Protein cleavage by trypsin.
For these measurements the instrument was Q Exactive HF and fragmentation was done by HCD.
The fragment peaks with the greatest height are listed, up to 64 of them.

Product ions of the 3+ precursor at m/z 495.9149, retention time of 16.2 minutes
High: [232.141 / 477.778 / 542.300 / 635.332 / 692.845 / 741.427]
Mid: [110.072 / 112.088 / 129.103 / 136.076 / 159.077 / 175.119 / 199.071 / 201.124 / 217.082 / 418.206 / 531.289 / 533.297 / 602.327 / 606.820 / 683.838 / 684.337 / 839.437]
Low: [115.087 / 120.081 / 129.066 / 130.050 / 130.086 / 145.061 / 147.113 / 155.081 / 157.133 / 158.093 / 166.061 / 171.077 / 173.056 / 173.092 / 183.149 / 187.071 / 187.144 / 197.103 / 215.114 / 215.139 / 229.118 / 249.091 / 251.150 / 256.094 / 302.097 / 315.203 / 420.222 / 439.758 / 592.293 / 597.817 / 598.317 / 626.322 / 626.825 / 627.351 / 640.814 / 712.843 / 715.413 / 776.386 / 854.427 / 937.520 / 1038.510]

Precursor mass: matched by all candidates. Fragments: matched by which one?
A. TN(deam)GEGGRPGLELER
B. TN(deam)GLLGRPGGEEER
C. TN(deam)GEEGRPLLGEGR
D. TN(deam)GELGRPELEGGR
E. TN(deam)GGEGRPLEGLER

C, which is TN(deam)GEEGRPLLGEGR.

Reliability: almost certain
Assigned peaks:
112.088 immonium R-NH3
145.061 internal N(deam)G-CO
158.093 y1-NH3
159.077 internal GE-CO
173.056 internal N(deam)G
175.119 y1
187.071 internal GE
199.071 b2-H2O
215.114 y2-NH3
217.082 b2
232.141 y2
256.094 b3-H2O
302.097 internal N(deam)GE
418.206 y4
477.778 y9++
531.289 y5
533.297 y10-H2O++
542.300 y10++
597.817 y11-H2O++
598.317 y11-H2O++ iso1
606.820 y11++
626.322 y12-H2O++
626.825 y12-NH3++
627.351 y6-NH3
635.332 y12++
683.838 y13-H2O++
684.337 y13-NH3++
692.845 y13++
741.427 y7
937.520 y9-NH3